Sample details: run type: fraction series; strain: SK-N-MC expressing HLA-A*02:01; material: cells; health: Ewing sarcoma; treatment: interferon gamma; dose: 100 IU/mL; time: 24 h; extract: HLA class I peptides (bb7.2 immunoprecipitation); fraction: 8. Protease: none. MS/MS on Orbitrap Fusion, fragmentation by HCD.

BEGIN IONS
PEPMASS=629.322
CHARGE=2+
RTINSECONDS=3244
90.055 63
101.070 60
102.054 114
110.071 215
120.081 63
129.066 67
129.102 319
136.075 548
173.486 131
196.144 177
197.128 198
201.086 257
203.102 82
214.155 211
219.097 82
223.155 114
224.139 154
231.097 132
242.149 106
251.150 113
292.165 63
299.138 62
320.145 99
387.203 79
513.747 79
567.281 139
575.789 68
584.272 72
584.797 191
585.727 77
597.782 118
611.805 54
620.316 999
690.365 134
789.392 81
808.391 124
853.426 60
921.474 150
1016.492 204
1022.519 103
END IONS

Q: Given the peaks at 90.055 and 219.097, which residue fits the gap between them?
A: Delta = 129.042; match: glutamate (E) (residue mass 129.043).

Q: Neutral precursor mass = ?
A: In daltons, 1256.629, from (m/z − 1.00728) × 2.

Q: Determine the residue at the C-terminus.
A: Alanine [A].

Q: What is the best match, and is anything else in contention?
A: QLYYKEITEA 99%

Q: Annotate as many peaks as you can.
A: 90.055 -> y1, 101.070 -> a1, 102.054 -> immonium E, 136.075 -> immonium Y, 201.086 -> y2-H2O, 203.102 -> internal-TE-CO, 214.155 -> a2, 219.097 -> y2, 224.139 -> b2-H2O, 231.097 -> internal-TE, 242.149 -> b2, 292.165 -> internal-YK, 320.145 -> y3, 387.203 -> b3-H2O, 575.789 -> b9-H2O 2+, 584.272 -> internal-YYKE, 584.797 -> b9 2+, 620.316 -> parent-H2O 2+, 690.365 -> y6, 808.391 -> b6-NH3, 853.426 -> y7, 921.474 -> b7-NH3, 1016.492 -> y8, 1022.519 -> b8-NH3